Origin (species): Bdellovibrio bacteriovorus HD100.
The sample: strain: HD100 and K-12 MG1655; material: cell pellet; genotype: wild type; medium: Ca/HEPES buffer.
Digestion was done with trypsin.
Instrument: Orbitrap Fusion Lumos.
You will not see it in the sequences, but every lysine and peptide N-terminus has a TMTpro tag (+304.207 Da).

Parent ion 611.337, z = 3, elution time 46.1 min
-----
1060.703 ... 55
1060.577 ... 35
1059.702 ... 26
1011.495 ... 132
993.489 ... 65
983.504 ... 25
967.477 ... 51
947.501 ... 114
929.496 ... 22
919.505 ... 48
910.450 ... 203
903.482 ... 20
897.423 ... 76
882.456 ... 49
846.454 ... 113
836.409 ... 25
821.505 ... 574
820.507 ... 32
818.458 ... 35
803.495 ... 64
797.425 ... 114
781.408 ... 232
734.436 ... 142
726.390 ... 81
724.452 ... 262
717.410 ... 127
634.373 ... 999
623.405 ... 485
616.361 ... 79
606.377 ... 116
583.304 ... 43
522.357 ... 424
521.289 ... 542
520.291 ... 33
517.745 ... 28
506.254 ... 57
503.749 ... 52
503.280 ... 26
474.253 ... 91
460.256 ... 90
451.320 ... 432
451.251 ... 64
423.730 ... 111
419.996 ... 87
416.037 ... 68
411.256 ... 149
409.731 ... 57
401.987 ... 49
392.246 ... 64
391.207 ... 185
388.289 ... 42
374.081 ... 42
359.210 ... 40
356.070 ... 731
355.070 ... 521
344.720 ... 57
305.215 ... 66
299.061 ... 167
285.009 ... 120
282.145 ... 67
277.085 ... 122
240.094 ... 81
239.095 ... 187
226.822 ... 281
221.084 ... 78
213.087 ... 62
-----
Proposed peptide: SEIM(+15.99)ETPTTAK - 0.99
Calculated monoisotopic mass: 1830.9894 Da; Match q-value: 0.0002; Protein match: Membrane protein insertase YidC (yidC, Q6MGL3); Residues: 74-84
Peak identities: 451.320 is y(1) | 522.357 is y(2) | 623.405 is y(3) | 724.452 is y(4) | 821.505 is y(5) | 411.256 is y(5)++ | 392.246 is b(1) | 521.289 is b(2) | 634.373 is b(3) | 781.408 is b(4) | 910.450 is b(5) | 1011.495 is b(6) | 803.495 is y(5)-H2O | 503.280 is b(2)-H2O | 616.361 is b(3)-H2O | 717.410 is b(4)-CH4SO | 846.454 is b(5)-CH4SO | 947.501 is b(6)-CH4SO | 993.489 is b(6)-H2O | 606.377 is a(3) | 882.456 is a(5) | 983.504 is a(6) | 277.085 is internal-M(+15.99)E | 305.215 is whole tag